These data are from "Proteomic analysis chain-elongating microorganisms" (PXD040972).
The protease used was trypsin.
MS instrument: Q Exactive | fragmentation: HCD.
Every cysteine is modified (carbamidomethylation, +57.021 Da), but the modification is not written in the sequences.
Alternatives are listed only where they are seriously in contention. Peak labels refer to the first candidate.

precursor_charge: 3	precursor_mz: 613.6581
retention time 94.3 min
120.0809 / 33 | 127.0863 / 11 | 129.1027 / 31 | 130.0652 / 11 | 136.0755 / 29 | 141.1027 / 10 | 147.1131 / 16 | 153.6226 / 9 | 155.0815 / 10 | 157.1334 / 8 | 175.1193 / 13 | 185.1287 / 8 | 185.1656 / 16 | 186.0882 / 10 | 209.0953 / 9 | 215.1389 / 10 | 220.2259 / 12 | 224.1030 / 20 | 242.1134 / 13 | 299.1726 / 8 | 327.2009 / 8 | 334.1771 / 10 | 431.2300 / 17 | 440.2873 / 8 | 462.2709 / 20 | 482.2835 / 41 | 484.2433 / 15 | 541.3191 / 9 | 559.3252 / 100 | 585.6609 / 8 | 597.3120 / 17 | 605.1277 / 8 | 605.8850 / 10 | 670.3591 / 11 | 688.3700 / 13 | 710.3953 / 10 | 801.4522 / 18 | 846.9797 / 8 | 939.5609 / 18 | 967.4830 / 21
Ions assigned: 127.0863: a2, 136.0755: imm. Y, 155.0815: b2, 175.1193: y1, 224.1030: b3-H2O, 242.1134: b3, 334.1771: int(VAY), 482.2835: y4, 484.2433: y8++, 597.3120: y5, 710.3953: y6, 801.4522: b8, 967.4830: y8
Best match: GPSLIVAYAPCIN[Deamidated]HGLR
Estimated confidence: 99%
Modified residues: deamidation on N13
Calculated mass: 1837.9509 Da
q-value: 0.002
Observed mass: 1837.952 Da
Order taken from the database: G1-P2, L4-Y8, P10-C11, H14-L16